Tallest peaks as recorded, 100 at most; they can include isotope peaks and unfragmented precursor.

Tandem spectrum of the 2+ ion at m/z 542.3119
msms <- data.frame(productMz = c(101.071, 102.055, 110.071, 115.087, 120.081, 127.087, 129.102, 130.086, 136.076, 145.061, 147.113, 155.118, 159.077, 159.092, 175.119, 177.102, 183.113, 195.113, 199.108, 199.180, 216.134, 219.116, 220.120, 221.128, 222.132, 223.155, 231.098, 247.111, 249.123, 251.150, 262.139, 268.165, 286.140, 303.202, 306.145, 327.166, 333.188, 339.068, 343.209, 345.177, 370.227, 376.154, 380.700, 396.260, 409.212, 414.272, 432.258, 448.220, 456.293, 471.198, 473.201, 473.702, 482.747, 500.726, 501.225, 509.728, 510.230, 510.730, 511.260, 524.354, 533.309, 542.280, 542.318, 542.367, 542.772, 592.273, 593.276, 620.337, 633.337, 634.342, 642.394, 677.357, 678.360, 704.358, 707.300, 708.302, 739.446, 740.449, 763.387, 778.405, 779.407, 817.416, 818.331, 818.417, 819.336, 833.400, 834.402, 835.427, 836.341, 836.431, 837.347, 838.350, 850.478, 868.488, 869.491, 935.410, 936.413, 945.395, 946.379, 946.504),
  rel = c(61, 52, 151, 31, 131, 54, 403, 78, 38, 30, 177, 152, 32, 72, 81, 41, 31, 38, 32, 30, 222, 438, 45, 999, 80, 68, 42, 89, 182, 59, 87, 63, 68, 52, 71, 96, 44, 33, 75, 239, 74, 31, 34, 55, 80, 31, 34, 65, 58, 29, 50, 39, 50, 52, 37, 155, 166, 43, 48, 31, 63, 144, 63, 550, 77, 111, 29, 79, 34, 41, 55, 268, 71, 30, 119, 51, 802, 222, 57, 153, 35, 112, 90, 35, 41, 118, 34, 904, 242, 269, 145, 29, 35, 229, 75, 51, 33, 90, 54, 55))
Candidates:
- SKEPSVLPAR	99%
PTMs: none; Elemental formula: C47H82N14O15; Calculated mass: 1082.6084 Da; Explained intensity: 21%; Cleavages seen: 6 of 9; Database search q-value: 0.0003; Species: Streptomyces albidoflavus; Stretches of unproven order: S1-K2, S5-V6, P8-A9
Peak identities:
- y1, 175.119
- y3, 343.209
- y4, 456.293
- y6, 642.394
- y7, 739.446
- y7²⁺, 370.227
- y8, 868.488
- b2, 216.134
- b3, 345.177
- y8-H2O, 850.478
- b2-NH3, 199.108
- b3-H2O, 327.166
- precursor-H2O²⁺, 533.309
- imm. E, 102.055
- y7 M+1, 740.449
- y8 M+1, 869.491
Further peaks fit a co-eluting peptide: M(ox)VEDGSWDK [z=2] - y1 147.113, b2 247.111, y2 262.139, b3 376.154, y3 448.220, y5 592.273, y6 707.300, y7 836.341, y8 935.410

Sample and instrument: Digest: trypsin. Setup: Orbitrap Exploris 480, HCD.